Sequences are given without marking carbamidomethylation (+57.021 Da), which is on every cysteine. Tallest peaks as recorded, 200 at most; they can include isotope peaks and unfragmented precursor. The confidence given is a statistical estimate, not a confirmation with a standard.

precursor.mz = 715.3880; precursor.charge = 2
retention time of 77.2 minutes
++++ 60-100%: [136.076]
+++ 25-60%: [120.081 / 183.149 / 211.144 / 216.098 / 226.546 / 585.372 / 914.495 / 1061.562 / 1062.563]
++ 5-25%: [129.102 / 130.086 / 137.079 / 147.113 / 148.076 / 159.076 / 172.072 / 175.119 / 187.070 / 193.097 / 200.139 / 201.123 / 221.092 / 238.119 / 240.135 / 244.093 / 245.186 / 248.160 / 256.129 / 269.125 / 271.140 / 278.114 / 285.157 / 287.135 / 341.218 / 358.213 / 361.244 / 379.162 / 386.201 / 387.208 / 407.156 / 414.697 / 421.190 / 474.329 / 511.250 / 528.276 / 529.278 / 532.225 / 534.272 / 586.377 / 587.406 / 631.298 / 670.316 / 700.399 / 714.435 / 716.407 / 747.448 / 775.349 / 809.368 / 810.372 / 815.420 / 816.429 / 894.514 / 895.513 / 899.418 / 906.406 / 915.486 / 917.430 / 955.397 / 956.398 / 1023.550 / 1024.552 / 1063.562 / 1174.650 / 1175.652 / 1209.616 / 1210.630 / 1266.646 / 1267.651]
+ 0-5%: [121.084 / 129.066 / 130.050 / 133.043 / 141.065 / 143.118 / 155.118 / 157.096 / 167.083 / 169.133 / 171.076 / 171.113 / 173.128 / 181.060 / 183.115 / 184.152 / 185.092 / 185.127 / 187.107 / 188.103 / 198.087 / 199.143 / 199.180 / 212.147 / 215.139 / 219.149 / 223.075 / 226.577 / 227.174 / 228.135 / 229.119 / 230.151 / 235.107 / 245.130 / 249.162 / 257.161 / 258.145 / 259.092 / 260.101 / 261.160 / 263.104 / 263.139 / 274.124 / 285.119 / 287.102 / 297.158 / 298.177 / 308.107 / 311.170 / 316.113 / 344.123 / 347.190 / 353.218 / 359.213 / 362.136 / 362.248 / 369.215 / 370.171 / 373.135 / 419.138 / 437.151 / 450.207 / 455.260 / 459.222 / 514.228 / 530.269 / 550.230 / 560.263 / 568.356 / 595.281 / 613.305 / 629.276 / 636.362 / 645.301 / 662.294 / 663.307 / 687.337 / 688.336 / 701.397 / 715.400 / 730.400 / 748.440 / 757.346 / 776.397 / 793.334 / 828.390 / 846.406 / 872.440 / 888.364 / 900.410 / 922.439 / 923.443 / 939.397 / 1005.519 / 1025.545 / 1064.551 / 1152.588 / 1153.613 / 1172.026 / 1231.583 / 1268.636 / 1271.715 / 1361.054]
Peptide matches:
1. ASPIFVDDPSLIR | confident, 99%
PTMs: none | Chemical formula: C65H104N16O20 | Theoretical neutral mass: 1428.7613 Da | Precursor error: +0.1 ppm | Backbone bonds with an ion: 8 of 12 | Organism: Fervidobacterium pennivorans
Peak assignments: immonium F 120.08 | immonium F 13C 121.08 | b2-H2O 141.07 | b2 159.08 | y1 175.12 | a3 228.14 | b3-H2O 238.12 | b3 256.13 | int. SPI 298.18 | a4 341.22 | int. PIF 358.21 | int. PIF 13C 359.21 | b4 369.22 | y5 585.37 | y5 13C 586.38 | int. PIFVDD 687.34 | y6 700.40 | y6 13C 701.40 | y7 815.42 | y7 13C 816.43 | y8 914.50 | y9 1061.56 | y9 13C 1062.56 | y9 13C2 1063.56 | y10 1174.65 | y10 13C 1175.65

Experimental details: The origin of the sample is Fervidobacterium pennivorans DSM 9078. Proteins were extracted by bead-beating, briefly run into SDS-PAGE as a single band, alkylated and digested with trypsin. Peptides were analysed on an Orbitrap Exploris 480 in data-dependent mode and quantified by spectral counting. Sample conditions: strain: DSM 9078; genome: CP003260. Enzyme used for proteolysis: trypsin. Mass spectrometer used: Orbitrap Exploris 480.